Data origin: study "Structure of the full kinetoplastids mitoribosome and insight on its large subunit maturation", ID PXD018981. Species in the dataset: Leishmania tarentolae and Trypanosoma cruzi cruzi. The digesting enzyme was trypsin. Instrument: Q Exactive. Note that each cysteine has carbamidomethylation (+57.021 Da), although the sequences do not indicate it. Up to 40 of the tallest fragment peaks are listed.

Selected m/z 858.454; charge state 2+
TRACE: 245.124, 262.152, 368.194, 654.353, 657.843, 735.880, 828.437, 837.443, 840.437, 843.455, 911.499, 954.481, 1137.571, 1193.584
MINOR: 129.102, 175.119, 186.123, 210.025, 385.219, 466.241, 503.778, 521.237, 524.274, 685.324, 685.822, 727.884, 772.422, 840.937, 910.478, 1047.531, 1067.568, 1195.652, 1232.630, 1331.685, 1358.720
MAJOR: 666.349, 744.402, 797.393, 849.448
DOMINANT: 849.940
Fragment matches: y1 +R at 175.12, y2 +S at 262.15, y4 +GF at 466.24, y7 +SMI at 797.39, y8 +I at 910.48, y9 +H at 1047.53, y9^2 at 524.27, y11 +GQ at 1232.63, y12 +V at 1331.69, y12^2 at 666.35, y13^2 +R at 744.40, b3 +VER at 385.22, b9^2 at 503.78, b10 +M at 1137.57, b12^2 +IG at 654.35, b13^2 +F at 727.88, y2-NH3 at 245.12, y12-NH3^2 at 657.84, y13-NH3^2 at 735.88, b3-NH3 at 368.19, parent-H2O^2 at 849.45, parent-NH3^2 at 849.94
Hits:
#1 VERVGQHISMIGFSR	very high
Chemical formula: C74H122N24O21S
Calculated monoisotopic mass: 1714.8937 Da
Matched intensity: 67%
Bonds covered: 12 of 14
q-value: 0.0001
Neutral mass: 1714.893 Da
Order taken from the database: V1-E2, G5-Q6